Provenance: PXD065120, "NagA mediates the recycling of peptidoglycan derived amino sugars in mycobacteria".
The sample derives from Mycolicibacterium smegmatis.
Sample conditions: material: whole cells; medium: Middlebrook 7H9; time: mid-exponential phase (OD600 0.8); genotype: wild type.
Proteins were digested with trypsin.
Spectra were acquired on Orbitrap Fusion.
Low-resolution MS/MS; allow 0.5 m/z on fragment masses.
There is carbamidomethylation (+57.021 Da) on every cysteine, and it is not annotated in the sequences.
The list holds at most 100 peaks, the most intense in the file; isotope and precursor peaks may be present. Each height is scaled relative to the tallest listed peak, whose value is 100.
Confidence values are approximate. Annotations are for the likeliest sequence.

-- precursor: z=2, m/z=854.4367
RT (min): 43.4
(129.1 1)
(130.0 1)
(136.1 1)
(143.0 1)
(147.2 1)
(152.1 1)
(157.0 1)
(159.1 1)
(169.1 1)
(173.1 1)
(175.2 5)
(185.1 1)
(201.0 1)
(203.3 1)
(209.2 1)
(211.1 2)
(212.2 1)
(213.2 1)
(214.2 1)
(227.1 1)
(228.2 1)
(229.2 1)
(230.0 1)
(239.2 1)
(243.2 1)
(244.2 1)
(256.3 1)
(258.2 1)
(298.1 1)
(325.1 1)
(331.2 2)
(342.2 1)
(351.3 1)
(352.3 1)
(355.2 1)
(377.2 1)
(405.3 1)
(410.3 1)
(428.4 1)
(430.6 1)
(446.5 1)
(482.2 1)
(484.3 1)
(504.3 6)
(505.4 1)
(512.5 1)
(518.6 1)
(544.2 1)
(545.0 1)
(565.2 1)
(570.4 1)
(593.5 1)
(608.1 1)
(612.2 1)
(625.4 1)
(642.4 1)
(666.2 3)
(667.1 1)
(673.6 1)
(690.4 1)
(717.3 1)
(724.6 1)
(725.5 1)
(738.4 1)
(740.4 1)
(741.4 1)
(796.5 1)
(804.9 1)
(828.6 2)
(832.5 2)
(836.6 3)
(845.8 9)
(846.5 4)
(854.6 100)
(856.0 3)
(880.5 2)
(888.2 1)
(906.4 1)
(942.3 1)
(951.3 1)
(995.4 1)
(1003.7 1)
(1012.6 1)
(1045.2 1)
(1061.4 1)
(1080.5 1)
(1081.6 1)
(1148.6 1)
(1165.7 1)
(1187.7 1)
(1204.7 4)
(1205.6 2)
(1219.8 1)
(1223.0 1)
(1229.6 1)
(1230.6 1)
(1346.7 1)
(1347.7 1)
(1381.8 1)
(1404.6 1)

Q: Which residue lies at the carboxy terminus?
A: The residue is arginine (R).

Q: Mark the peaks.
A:
129.1: a1
175.2: y1
239.2: b2-17
256.3: b2
405.3: y3
504.3: y4
505.4: y4+i
828.6: b8
845.8: precursor-18(2+)
880.5: y8
1080.5: y10
1187.7: b12-17
1204.7: b12
1205.6: b12+i
1381.8: y13
1404.6: b14

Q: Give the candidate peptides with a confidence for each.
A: RVASTLAEGGFDVTER
Confidence: 99%

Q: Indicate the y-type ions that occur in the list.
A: y1, y3, y4, y8, y10 and y13.

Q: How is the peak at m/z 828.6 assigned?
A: m/z 828.6 is identified as b8, representing the first 8 residues (RVASTLAE), charge 1+.

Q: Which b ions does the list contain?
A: b2, b8, b12 and b14.